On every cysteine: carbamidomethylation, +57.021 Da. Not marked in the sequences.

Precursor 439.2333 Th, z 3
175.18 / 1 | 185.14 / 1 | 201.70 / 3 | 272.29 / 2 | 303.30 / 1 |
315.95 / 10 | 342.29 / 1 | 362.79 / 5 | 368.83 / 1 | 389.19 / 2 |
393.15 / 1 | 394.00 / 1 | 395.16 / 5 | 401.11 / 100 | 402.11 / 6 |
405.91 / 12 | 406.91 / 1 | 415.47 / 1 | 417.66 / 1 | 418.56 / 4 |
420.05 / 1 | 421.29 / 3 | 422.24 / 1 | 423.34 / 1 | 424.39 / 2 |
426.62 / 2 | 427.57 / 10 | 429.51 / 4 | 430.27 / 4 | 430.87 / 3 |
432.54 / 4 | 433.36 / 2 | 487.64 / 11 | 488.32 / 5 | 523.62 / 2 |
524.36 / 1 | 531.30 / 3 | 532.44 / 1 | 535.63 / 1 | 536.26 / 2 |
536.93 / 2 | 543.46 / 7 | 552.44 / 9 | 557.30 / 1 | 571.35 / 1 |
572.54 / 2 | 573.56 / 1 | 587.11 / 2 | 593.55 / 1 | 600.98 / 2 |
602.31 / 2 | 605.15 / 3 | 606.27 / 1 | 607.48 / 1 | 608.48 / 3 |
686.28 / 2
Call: DPESKEVEVKR (high)
Elemental formula: C55H94N16O21; Precursor error: +0.1 ppm; Matched intensity: 51%; Backbone bonds with an ion: 5 of 10; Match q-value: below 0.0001; Observed mass: 1314.678 Da; Residues the ladder does not order: S4-E6, E8-R11
Annotation: 531.30 [y4], 315.95 [y5^2+], 487.64 [y8^2+], 552.44 [y9^2+], 600.98 [y10^2+], 401.11 [y10^3+]

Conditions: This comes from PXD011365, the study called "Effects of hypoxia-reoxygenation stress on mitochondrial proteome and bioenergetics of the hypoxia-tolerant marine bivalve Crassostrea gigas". The biological source of the sample is Magallana gigas. Sample conditions: material: gill mitochondria; extract: phosphoprotein-enriched mitochondrial proteins. The peptides result from digestion with trypsin. Expect fragment mass errors of up to 0.5 m/z.